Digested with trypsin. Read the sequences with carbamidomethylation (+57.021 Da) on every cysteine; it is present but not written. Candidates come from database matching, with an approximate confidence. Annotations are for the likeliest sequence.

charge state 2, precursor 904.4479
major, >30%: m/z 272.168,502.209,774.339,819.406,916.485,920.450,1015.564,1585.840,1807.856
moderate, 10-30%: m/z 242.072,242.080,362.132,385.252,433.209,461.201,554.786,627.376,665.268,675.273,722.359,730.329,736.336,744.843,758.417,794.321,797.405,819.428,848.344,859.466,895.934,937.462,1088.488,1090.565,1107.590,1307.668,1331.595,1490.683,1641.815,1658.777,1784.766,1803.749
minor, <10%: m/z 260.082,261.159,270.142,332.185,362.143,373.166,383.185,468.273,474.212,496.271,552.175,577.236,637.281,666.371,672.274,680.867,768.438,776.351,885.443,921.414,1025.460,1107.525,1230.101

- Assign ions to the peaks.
  272.17: y2 +PR | 385.25: y3 +I | 627.38: y5 +IE | 758.42: y6 +M | 859.47: y7 +T | 916.49: y8 +G | 1015.56: y9 +V | 1307.67: y11 +YE | 260.08: b3 +GSD | 373.17: b4 +L | 242.08: b3-18 | 895.93: parent-17^2+

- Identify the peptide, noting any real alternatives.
  GSDLQYEVGTMIEIPR - very high, 99%

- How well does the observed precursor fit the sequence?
  m/z calculated: 904.4484. Resulting error: -0.5 ppm.